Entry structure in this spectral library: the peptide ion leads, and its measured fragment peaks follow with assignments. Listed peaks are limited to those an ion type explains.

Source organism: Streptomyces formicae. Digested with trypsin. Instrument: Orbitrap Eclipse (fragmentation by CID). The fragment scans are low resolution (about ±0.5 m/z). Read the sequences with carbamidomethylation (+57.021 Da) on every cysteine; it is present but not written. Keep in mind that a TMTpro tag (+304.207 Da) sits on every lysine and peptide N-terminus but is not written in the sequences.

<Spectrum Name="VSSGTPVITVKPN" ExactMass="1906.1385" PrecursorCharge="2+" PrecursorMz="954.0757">
<mass_to_charge>404.30 491.29 578.33 645.34 662.38 736.37 737.38 761.56 839.66 845.53 862.52 888.04 932.56 975.62 1045.62 1046.55 1146.64 1154.71 1171.69 1172.70 1227.68 1245.68 1329.83 1503.85</mass_to_charge>
<I>51 17 23 31 73 167 16 21 999 27 76 22 62 28 110 21 36 49 107 19 65 71 17 58</I>
<label>"b1" "b2" "b3" "y3-NH3" "y3" "b5" "b5 isotope" "y4" "b11^2+" "y5-NH3" "y5" "b12^2+" "b7" "y6" "b8" "b8 isotope" "b9" "y8-NH3" "y8" "y8 isotope" "b10-H2O" "b10" "y10" "y12"</label>
</Spectrum>
Confidence: very high, 99%